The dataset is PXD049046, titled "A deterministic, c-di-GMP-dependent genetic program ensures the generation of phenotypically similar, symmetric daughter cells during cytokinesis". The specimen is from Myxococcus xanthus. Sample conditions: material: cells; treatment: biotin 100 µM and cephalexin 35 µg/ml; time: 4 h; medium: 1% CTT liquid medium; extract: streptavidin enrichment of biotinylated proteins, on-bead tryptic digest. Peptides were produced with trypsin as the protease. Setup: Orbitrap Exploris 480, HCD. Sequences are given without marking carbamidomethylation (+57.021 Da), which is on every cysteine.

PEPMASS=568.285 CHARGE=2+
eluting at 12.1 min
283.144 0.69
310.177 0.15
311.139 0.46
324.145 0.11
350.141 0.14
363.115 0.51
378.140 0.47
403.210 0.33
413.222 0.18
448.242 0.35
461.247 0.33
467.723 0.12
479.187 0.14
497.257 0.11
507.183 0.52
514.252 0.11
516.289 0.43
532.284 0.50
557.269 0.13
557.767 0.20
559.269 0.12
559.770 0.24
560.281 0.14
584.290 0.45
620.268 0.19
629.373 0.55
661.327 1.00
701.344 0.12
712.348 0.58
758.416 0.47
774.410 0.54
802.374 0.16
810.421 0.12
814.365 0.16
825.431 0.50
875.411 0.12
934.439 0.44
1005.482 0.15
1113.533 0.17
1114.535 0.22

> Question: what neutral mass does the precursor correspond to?
1134.555 Da, obtained as 2 × (m/z − 1.00728).

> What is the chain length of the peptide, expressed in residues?
Residue count: 9.

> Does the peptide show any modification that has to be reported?
No, none.

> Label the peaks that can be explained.
497.257 is y_4, 584.290 is y_5, 712.348 is y_6, 825.431 is y_7, 413.222 is y_7(2+), 311.139 is b_2, 283.144 is a_2, 559.770 is precursor-NH3(2+)

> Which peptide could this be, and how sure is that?
YFIQSAHNR - almost certain, 99%
Likely co-fragmented peptide: MACIEAGATGR, charge 2, m/z 568.76; its peaks: 363.115 is b_3, 461.247 is y_5, 532.284 is y_6, 661.327 is y_7, 774.410 is y_8, 934.439 is y_9, 1005.482 is y_10